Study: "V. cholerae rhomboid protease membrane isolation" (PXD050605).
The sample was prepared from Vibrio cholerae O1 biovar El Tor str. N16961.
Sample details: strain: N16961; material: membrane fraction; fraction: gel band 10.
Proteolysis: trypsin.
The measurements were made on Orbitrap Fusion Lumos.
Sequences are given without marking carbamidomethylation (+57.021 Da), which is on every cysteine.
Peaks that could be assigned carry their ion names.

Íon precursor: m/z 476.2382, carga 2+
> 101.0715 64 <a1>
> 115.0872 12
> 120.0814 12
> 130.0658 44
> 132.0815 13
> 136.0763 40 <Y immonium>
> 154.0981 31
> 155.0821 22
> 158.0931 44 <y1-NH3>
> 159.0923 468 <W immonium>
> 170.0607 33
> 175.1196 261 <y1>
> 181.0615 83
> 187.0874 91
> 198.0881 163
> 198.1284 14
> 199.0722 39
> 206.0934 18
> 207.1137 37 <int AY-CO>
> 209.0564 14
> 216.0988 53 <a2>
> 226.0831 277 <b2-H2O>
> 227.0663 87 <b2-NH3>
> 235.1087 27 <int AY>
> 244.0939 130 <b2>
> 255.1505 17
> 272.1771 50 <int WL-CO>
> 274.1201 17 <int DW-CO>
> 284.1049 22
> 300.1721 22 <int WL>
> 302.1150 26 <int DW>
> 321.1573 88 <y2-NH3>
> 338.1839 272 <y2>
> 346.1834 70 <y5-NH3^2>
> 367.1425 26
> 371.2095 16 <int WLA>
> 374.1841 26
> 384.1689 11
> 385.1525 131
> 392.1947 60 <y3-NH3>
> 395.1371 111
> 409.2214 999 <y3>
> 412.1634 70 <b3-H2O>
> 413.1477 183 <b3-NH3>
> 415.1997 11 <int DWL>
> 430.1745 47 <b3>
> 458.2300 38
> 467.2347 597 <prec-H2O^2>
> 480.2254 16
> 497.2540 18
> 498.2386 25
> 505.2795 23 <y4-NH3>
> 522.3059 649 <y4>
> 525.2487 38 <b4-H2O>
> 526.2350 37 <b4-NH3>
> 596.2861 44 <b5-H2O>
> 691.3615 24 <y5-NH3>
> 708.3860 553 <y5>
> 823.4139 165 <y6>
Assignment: QDWLAYR
Conf.: near certain, 99%
PTMs: none | Chemical formula: C44H62N12O12 | Calculated monoisotopic mass: 950.4610 Da | Error: +0.9 ppm | Backbone bonds with an ion: 6 of 6 | Taxon: Vibrio cholerae | Precursor neutral mass: 950.462 Da | Stretches of unproven order: none